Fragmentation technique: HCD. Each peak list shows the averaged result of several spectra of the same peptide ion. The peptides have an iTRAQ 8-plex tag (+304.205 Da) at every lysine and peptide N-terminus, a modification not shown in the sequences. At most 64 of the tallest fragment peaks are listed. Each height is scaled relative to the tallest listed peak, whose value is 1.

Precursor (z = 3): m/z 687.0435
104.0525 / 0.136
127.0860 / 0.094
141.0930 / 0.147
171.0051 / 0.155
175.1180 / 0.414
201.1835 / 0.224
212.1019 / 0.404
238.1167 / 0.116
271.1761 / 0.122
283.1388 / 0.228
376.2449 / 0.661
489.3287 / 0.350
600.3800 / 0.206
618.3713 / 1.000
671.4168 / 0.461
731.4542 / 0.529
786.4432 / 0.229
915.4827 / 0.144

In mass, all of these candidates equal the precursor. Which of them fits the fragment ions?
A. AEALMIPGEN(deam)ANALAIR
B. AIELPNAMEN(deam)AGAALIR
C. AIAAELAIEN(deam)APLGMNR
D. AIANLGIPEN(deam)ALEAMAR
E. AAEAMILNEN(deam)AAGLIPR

B fits best.

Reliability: 99%
Fragment assignments:
104.0525,imm. M
175.1180,y(1)
212.1019,internal PN
271.1761,y(2)-NH3
283.1388,internal PNA
376.2449,b(1)
489.3287,b(2)
600.3800,y(6)
618.3713,b(3)
671.4168,y(7)
731.4542,b(4)
786.4432,y(8)
915.4827,y(9)